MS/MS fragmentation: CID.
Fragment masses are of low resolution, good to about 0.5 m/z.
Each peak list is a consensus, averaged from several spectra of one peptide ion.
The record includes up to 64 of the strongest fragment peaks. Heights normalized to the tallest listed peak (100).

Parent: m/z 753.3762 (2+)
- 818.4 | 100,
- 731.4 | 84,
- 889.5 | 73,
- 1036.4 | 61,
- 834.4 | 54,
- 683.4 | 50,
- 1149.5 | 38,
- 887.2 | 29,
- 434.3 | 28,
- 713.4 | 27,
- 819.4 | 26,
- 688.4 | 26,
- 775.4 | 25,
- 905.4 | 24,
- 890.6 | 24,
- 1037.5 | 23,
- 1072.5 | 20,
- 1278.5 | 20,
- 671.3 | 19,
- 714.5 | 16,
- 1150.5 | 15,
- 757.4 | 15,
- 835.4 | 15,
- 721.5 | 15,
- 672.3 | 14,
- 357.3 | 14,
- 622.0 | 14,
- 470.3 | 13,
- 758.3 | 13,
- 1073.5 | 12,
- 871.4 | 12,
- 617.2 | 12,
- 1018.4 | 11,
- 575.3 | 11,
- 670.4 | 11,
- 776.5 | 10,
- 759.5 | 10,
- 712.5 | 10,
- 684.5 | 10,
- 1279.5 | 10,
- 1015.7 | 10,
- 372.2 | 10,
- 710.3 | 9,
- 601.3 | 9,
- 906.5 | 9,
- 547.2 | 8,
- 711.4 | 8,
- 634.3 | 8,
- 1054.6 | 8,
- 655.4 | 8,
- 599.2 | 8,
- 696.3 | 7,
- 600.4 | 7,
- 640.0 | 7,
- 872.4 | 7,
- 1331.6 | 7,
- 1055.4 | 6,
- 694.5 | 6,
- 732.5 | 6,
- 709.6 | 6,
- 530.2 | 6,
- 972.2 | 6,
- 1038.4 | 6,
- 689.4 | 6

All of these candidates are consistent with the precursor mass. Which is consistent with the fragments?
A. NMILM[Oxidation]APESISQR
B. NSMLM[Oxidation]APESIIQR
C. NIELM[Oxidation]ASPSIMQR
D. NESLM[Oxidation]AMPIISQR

Choice C, NIELM[Oxidation]ASPSIMQR. Count the b and y ions that match: 3 for A, 3 for B, 20 for C and 5 for D.

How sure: 99%
Annotation:
- b3+, 357.3
- y3+, 434.3
- b4+, 470.3
- y4-NH3+, 530.2
- y4+, 547.2
- y10++, 575.3
- b5-H2O+, 599.2
- b5+, 617.2
- y5+, 634.3
- y11++, 640.0
- b6-H2O+, 670.4
- b6-NH3+, 671.3
- b6+, 688.4
- b6+ 13C, 689.4
- y12++, 696.3
- y6-H2O+, 713.4
- y6-H2O+ 13C, 714.5
- y6+, 731.4
- y6+ 13C, 732.5
- b7-H2O+, 757.4
- b7+, 775.4
- b7+ 13C, 776.5
- y7+, 818.4
- y7+ 13C, 819.4
- y8-H2O+, 871.4
- y8+, 889.5
- y8+ 13C, 890.6
- y9-H2O+, 1018.4
- y9+, 1036.4
- y9+ 13C, 1037.5
- b10-H2O+, 1054.6
- b10+, 1072.5
- b10+ 13C, 1073.5
- y10+, 1149.5
- y10+ 13C, 1150.5
- y11+, 1278.5
- y11+ 13C, 1279.5
- b12+, 1331.6